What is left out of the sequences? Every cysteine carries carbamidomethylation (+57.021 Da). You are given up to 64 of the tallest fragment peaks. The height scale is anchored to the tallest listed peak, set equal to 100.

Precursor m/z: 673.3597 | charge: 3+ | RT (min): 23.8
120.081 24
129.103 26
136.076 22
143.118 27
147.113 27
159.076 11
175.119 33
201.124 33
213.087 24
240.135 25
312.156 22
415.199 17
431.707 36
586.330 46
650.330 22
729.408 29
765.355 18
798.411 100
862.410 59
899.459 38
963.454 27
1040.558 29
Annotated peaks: 120.08 -> b2-H2O++, 159.08 -> internal SA, 175.12 -> y1+, 201.12 -> internal VT, 213.09 -> internal PD, 240.14 -> b2-NH3+, 431.71 -> y7++, 586.33 -> y5-CH4SO+, 650.33 -> y5+, 765.36 -> y6+, 798.41 -> y7-CH4SO+, 862.41 -> y7+, 899.46 -> y8-CH4SO+, 963.45 -> y8+
Peptide: QKDTLIVSAVTPDLNM[+15.9949]TR
Probability correct: 90%
Other possibilities: none
Formula: C85H148N24O30S
Mass error: +2.9 ppm
Intensity explained: 71%
Backbone bonds with an ion: 5 of 17
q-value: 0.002
Precursor neutral mass: 2017.057 Da

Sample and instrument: Protease used: trypsin. MS used: Q Exactive.